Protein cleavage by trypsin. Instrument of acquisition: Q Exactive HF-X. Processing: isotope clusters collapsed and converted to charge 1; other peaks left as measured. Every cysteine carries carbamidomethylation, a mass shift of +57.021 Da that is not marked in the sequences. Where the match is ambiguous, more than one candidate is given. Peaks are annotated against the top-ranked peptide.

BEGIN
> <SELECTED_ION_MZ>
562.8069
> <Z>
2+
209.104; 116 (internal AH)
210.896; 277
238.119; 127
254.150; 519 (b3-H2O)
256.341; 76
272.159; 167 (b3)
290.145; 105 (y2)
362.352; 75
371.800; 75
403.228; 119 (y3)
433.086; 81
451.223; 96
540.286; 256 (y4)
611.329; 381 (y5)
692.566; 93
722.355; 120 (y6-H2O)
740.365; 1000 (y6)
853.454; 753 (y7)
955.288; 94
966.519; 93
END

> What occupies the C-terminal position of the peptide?
Arginine, symbol R.

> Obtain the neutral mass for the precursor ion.
Result 1123.599 Da; calc: (m/z − 1.00728) × 2.

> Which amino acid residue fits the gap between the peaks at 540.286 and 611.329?
Measured gap 71.043 versus residue mass 71.037: a match to alanine (A).

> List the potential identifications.
GTIIEAHLDR
Probability correct: 99%